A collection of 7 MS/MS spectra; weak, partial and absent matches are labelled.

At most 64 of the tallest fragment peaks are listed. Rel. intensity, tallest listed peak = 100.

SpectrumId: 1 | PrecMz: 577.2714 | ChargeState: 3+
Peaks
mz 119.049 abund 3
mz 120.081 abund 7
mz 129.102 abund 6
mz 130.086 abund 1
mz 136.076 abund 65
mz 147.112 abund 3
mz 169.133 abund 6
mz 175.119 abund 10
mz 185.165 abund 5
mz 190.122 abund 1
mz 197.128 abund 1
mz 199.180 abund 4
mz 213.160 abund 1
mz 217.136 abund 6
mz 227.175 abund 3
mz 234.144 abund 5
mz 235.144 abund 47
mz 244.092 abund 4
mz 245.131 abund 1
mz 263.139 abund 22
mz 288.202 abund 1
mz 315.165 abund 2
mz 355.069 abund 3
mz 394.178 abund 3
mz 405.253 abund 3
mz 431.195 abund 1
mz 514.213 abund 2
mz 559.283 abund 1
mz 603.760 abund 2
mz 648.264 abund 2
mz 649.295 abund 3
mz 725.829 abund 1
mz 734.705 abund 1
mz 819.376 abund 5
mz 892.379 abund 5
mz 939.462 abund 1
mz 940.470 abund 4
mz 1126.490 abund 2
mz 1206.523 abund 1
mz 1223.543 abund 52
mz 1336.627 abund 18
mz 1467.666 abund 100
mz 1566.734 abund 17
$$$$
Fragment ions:
175.119: y1
288.202: y2
819.376: y6
514.213: y8²⁺
1126.490: y9
1223.543: y10
1336.627: y11
1467.666: y12
1566.734: y13
263.139: b2
394.178: b3
1206.523: y10-NH3
603.760: y10-NH3²⁺
725.829: y12-NH3²⁺
245.131: b2-H2O
235.144: a2
169.133: int. PV-CO
197.128: int. PV
244.092: int. QD
136.076: imm Y
Sequence: YVMLPVADQDQC[+57.0215]IR with a sodium ion in place of a proton (+21.982 Da); the site is not settled
Assignment confidence: probable, 90%

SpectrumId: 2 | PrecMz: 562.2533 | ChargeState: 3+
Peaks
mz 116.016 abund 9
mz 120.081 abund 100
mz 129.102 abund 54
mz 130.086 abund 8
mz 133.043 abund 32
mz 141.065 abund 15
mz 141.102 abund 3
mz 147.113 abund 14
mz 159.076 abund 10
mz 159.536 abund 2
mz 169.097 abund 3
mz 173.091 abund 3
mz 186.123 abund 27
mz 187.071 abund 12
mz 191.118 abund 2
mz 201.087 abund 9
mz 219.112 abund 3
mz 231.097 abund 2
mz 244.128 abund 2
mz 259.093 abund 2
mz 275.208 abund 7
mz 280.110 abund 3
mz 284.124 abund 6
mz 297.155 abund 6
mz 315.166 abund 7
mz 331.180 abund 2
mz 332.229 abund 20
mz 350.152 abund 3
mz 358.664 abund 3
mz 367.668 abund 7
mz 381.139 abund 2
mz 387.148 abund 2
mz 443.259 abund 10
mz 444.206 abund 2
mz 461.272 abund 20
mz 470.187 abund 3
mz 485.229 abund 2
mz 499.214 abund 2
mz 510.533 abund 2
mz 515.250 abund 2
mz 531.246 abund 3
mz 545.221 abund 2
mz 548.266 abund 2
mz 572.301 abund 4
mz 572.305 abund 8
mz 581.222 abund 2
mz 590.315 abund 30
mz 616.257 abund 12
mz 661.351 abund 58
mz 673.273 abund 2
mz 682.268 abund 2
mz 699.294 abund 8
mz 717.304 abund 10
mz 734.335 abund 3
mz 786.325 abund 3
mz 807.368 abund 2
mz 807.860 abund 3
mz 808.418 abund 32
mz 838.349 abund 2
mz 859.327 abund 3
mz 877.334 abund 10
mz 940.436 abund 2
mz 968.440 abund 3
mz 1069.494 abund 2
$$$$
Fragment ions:
147.113: y1
275.208: y2
332.229: y3
461.272: y4
590.315: y5
661.351: y6
331.180: y6²⁺
808.418: y7
1069.494: y9
187.071: b2
616.257: b5
717.304: b6
877.334: b7
129.102: y1-H2O
130.086: y1-NH3
443.259: y4-H2O
572.305: y5-H2O
470.187: b4-NH3
699.294: b6-H2O
350.152: b6-H2O²⁺
859.327: b7-H2O
159.076: a2
173.091: int. AE-CO
186.123: int. GK
191.118: int. FA-CO
201.087: int. AE
219.112: int. FA
231.097: int. ET
259.093: int. EE
297.155: int. K[+57.0215]E-H2O
315.166: int. K[+57.0215]E
387.148: int. AEEG
444.206: int. EEGK
545.221: int. DDK[+57.0215]E
120.081: imm F
133.043: imm C(cam)
Sequence: ADDK[+57.0215]ETC[+57.0215]FAEEGKK
Assignment confidence: outside chance, 30%
Also possible: [+57.0215]-ADDKETC[+57.0215]FAEEGKK - outside chance, 15%; ADD[+57.0215]KETC[+57.0215]FAEEGKK - outside chance, 15%; ADDKE[+57.0215]TC[+57.0215]FAEEGKK - outside chance, 10%; something unlisted - outside chance, 30%
Localization is not certain.

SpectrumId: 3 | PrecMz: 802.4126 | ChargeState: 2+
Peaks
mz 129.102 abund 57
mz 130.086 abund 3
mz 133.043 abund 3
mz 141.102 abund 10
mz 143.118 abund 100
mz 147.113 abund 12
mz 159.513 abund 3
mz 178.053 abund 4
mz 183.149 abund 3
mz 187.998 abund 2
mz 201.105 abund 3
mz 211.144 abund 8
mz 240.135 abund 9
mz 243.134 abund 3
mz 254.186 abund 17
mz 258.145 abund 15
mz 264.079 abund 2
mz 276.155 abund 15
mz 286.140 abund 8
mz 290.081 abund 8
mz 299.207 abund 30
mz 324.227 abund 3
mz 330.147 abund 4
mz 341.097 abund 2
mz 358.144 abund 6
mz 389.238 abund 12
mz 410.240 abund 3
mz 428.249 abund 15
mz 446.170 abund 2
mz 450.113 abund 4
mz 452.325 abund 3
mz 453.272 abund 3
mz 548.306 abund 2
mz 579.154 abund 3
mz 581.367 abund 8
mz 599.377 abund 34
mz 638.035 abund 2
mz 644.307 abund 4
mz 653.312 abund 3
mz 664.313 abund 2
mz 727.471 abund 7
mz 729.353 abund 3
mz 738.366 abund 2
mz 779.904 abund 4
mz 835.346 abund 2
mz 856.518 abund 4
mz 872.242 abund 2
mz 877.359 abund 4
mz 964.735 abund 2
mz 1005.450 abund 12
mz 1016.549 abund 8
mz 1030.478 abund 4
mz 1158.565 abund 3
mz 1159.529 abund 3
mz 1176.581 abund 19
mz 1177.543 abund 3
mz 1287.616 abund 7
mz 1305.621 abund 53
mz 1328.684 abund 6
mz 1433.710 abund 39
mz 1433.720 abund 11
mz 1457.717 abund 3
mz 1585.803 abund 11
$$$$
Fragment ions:
147.113: y1
276.155: y2
389.238: y3
599.377: y5
727.471: y6
856.518: y7
1016.549: y8
1176.581: y9
1305.621: y10
653.312: y10²⁺
1433.710: y11
299.207: b2
428.249: b3
877.359: b6
1005.450: b7
1328.684: b10
1457.717: b11
729.353: b11²⁺
129.102: y1-H2O
130.086: y1-NH3
258.145: y2-H2O
581.367: y5-H2O
1158.565: y9-H2O
1159.529: y9-NH3
1287.616: y10-H2O
644.307: y10-H2O²⁺
410.240: b3-H2O
143.118: a1
183.149: int. PL-CO
211.144: int. PL
243.134: int. LE
290.081: int. EC[+57.0215]
324.227: int. PLL
450.113: int. EC[+57.0215]C[+57.0215]
452.325: int. KPLL
453.272: int. PLLE
579.154: int. EC[+57.0215]C[+57.0215]E
133.043: imm C(cam)
Sequence: [+57.0215]-LKEC[+57.0215]C[+57.0215]EKPLLEK
Assignment confidence: uncertain, 60%
Also possible: LK[+57.0215]EC[+57.0215]C[+57.0215]EKPLLEK - outside chance, 25%; something unlisted - outside chance, 15%
Localization is not certain.

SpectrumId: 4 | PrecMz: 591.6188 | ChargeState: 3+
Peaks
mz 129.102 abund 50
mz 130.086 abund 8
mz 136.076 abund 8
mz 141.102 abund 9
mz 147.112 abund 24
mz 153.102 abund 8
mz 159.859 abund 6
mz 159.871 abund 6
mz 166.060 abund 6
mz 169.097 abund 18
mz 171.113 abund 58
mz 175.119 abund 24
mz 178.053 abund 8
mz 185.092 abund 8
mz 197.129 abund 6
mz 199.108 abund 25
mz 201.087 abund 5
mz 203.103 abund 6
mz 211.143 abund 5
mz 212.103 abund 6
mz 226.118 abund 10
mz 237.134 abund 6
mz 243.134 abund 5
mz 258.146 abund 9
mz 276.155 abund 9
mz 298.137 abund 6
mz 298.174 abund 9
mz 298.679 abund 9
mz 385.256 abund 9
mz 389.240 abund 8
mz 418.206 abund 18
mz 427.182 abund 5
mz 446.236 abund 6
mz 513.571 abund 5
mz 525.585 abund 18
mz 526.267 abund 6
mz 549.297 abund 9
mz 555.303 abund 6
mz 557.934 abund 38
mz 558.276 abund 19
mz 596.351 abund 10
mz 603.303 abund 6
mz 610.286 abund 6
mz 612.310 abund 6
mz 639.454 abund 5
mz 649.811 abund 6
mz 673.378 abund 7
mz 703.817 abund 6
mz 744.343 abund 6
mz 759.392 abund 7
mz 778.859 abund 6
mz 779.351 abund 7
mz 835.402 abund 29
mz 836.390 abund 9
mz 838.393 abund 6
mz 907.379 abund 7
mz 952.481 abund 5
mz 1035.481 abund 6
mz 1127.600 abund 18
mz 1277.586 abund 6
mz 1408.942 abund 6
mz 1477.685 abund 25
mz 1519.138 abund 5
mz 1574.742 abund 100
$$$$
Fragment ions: -
Sequence: no confident match

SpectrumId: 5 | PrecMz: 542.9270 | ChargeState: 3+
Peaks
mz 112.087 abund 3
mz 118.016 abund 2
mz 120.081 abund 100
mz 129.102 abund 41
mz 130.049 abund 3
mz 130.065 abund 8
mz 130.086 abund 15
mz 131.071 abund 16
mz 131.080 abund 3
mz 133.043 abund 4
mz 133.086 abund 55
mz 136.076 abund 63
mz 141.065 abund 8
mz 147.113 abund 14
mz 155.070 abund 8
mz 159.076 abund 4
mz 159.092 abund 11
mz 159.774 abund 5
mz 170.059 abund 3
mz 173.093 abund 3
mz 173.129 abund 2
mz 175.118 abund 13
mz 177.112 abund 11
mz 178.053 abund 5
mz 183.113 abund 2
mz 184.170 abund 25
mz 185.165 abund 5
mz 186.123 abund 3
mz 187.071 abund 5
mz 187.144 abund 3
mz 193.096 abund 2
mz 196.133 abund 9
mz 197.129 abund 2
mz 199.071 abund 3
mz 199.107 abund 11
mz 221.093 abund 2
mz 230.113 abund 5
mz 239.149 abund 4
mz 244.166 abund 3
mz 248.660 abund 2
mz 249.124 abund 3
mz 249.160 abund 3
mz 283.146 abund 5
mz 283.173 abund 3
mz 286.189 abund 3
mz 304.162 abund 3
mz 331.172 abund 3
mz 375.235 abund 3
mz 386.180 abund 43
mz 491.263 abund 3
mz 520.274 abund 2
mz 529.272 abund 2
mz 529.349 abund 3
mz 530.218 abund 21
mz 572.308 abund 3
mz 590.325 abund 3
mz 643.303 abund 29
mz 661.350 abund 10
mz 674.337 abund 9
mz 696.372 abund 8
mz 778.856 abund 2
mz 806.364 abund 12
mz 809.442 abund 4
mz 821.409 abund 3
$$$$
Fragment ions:
175.118: y1
304.162: y2
530.218: y4
643.303: y5
806.364: y6
159.092: b3²⁺
674.337: b6
821.409: b7
112.087: imm R-NH3
120.081: imm F
136.076: imm Y
Sequence: KTSLEDFYLD[-18.0106]EER
Assignment confidence: favoured, 70%
Also possible: KTSLEDFYLDE[-18.0106]ER - outside chance, 15%; something unlisted - outside chance, 15%
Localization is not certain.

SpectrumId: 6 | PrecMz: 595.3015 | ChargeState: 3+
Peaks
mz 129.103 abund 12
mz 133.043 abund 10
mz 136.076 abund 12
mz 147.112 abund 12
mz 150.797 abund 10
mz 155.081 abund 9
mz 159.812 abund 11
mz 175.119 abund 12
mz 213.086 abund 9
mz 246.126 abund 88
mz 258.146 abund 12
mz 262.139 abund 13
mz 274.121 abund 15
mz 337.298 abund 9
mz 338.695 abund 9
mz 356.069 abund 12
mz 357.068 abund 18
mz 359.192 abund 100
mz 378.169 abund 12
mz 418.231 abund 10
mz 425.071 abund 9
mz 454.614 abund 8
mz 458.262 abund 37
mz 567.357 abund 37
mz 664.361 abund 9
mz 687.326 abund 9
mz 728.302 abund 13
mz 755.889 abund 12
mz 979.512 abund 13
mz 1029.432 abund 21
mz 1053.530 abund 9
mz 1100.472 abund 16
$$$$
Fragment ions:
147.112: y1
262.139: y2
359.192: y3
458.262: y4
979.512: y9
755.889: y14²⁺
274.121: b2
1029.432: b9
1100.472: b10
129.103: y1-H2O
133.043: a1
246.126: a2
213.086: int. PD
Sequence: C[+57.0215]LVGEFVSDALLVPDK with a sodium ion in place of a proton (+21.982 Da); the site is not settled
Assignment confidence: probable, 90%

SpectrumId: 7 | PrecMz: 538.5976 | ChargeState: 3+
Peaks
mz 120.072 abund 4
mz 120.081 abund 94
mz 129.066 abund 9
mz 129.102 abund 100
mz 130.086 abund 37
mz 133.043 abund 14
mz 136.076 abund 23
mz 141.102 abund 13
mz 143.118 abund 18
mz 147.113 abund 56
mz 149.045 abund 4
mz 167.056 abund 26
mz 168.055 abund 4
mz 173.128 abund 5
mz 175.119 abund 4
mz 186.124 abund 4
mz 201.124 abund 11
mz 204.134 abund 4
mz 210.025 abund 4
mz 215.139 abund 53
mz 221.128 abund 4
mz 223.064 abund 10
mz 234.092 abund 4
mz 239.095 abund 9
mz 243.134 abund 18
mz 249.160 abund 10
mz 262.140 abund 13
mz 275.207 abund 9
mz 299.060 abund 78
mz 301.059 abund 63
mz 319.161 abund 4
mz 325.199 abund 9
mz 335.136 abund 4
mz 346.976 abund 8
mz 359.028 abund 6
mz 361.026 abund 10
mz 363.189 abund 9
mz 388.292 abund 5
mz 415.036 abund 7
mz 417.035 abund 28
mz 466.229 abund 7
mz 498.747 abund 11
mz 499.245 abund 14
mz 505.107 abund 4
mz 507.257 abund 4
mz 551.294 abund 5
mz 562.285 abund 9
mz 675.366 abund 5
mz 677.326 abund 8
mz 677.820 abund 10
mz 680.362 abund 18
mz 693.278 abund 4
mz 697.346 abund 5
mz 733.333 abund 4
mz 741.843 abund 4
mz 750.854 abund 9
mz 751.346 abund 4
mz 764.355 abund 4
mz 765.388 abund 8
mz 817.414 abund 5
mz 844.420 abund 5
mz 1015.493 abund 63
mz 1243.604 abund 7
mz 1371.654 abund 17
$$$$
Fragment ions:
147.113: y1
262.140: y2
363.189: y3
562.285: y5
675.366: y6
1243.604: y11
1371.654: y12
750.854: y13²⁺
243.134: b2
693.278: b6
129.102: y1-H2O
130.086: y1-NH3
677.326: y12-H2O²⁺
677.820: y12-NH3²⁺
741.843: y13-H2O²⁺
215.139: a2
120.081: imm F
Sequence: LEQGENVFLQATDK, carrying a sodium ion in place of a proton (+21.982 Da) at an undetermined site
Assignment confidence: probable, 90%

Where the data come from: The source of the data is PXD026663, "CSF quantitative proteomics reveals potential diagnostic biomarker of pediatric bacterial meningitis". Sample from Homo sapiens. CSF 50 ul, RapigestSF denaturation, DTT reduction, IAM alkylation, overnight trypsin digestion, desalting; nanoLC (EASY-nLC 1000) Q Exactive Plus, 120 min gradient, DDA HCD. Protease for the digest: trypsin. Note that fragments of known charge are reported as if singly charged.